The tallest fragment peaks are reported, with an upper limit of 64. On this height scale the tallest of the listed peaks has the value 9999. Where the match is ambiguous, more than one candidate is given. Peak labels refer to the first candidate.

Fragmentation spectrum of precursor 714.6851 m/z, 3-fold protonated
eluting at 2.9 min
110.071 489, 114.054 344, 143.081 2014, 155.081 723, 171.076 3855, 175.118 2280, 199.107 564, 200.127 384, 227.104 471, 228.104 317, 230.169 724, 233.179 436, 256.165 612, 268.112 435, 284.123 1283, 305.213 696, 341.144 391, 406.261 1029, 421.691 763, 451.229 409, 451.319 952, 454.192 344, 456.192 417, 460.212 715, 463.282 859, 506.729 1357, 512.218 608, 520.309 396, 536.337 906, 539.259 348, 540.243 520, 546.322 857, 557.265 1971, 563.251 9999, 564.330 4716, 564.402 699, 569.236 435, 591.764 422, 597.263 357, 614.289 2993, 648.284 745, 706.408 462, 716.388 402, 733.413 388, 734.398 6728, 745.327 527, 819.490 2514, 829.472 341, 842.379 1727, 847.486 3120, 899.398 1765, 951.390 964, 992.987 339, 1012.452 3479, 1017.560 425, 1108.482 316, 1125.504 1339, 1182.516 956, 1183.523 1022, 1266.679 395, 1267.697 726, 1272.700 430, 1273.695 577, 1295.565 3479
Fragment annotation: int(P(+15.99)G-CO) = 143.081, int(GP) = 155.081, int(P(+15.99)G) = 171.076, y1 = 175.118, int(P(+15.99)P(+15.99)-CO) = 199.107, int(P(+15.99)P(+15.99)) = 227.104, int(P(+15.99)GP(+15.99)) = 284.123, intact tag = 305.213, int(GP(+15.99)P(+15.99)G) = 341.144, b1 = 406.261, y8²⁺ = 421.691, int(P(+15.99)GP(+15.99)P(+15.99)G) = 454.192, int(P(+15.99)GPMG) = 456.192, y4 = 460.212, b2 = 463.282, y10²⁺ = 506.729, int(P(+15.99)P(+15.99)GPM) = 512.218, a3 = 536.337, y5-H2O = 539.259, y5-NH3 = 540.243, b3-H2O = 546.322, y5 = 557.265, y11²⁺ = 563.251, b3 = 564.330, int(P(+15.99)P(+15.99)GPMG) = 569.236, y12²⁺ = 591.764, y6-NH3 = 597.263, y6 = 614.289, y13²⁺ = 648.284, a5 = 706.408, b5-H2O = 716.388, b5 = 734.398, y7 = 745.327, a6 = 819.490, b6-H2O = 829.472, y8 = 842.379, b6 = 847.486, y9 = 899.398, y10 = 1012.452, b8 = 1017.560, y11 = 1125.504, y12 = 1182.516, y12 isotope = 1183.523, y13 = 1295.565
Ranking:
  (+304.21)-TGTP(+15.99)GLP(+15.99)GP(+15.99)P(+15.99)GPMGPP(+15.99)GDR (75%)
Measured neutral mass: 2141.033 Da

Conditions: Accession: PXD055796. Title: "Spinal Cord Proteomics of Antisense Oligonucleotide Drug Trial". Origin (species): Homo sapiens. Conditions of this sample: run type: fraction series; material: spinal cord tissue; extract: high-pH reversed-phase peptide fraction; fraction: 62. Proteins were proteolysed with trypsin. Fragment spectra were generated by HCD and measured on Orbitrap Astral.